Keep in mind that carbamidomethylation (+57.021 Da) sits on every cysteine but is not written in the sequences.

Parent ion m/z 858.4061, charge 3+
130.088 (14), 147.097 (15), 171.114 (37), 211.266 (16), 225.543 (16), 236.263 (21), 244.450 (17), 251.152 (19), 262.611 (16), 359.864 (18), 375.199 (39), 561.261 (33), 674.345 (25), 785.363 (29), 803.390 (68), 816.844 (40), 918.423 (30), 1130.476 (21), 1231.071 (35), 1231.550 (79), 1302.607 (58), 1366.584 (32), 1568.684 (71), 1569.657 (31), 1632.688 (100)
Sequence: IGENSTLLIHEATM(+15.99)EDELADEAR (probable, 90%)
Bond coverage: 8 of 22
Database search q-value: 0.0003
Residues whose order the peaks leave open: I1-G2, E3-I9, H10-E11, A12-E15, A19-D20, E21-R23
Interpreted peaks: b2+ (171.114), internal IH (251.152), y3+ (375.199), y5+ (561.261), y6+ (674.345), y7+ (803.390), y14++ (816.844), y8+ (918.423), y11-CH4SO+ (1231.550), y12+ (1366.584), y14-CH4SO+ (1568.684), y14+ (1632.688)

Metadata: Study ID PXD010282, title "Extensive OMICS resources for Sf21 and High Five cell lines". Organisms in this study: Spodoptera frugiperda and Trichoplusia ni. Experimental condition: strain: High Five; material: cells; extract: tryptic peptides, high pH reversed-phase prefractionated; method: MaxQuant Andromeda peak list, HCD FTMS. Proteins were digested with trypsin. The peak lists were processed by MaxQuant, which moves fragments of known charge to their 1+ m/z.